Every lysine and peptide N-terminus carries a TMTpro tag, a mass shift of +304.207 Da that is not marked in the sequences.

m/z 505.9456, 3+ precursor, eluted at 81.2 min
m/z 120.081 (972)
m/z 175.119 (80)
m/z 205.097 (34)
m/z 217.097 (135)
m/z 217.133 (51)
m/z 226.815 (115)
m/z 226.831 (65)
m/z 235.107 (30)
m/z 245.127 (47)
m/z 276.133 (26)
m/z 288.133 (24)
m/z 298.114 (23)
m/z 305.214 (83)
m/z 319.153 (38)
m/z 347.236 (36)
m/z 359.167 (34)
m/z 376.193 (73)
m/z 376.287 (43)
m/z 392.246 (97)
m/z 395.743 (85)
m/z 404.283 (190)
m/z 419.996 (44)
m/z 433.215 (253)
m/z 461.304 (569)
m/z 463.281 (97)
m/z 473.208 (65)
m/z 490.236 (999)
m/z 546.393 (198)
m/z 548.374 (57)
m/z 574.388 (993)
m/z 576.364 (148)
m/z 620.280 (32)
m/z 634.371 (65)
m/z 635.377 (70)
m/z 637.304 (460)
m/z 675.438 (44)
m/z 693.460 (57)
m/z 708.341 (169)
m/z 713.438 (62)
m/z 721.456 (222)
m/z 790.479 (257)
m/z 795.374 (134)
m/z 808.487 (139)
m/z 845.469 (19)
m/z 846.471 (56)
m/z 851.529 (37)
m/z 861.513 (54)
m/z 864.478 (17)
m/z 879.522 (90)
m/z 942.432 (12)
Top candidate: VGLFSAFGGGGSR
Match probability: 99%
Mods: only the fixed ones | Molecular formula: C62[13C]7H107N17[15N]2O19 | Error: -1.1 ppm | Bond coverage: 10 of 12 | From protein: Hypothetical abductin-like protein (Bd0834, Q6MPL5) | Order not shown by the fragments: G10-S12
Peak annotations:
y1 +R	175.119
y4 +GGS	376.193
y5 +G	433.215
y6 +G	490.236
y7 +F	637.304
y7²⁺	319.153
y8 +A	708.341
y9 +S	795.374
b1 +V	404.283
b2 +G	461.304
b3 +L	574.388
b4 +F	721.456
b5 +S	808.487
b6 +A	879.522
y2-NH3	245.127
y4-NH3	359.167
y6-NH3	473.208
y7-NH3	620.280
b5-H2O	790.479
b6-H2O	861.513
a1	376.287
a3	546.393
a4	693.460
a6	851.529
internal-FG	205.097
internal-FS-H2O	217.097
internal-FS	235.107
internal-AFG	276.133
imm(F)	120.081
tag ion	305.214

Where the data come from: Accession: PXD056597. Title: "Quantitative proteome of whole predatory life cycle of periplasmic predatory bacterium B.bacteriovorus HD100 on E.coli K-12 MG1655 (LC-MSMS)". The sample was obtained from Bdellovibrio bacteriovorus HD100. Conditions of this sample: strain: HD100 and K-12 MG1655; material: cell pellet; genotype: wild type; medium: Ca/HEPES buffer. The protein sample was treated with trypsin for digestion. Instrument = Orbitrap Fusion Lumos.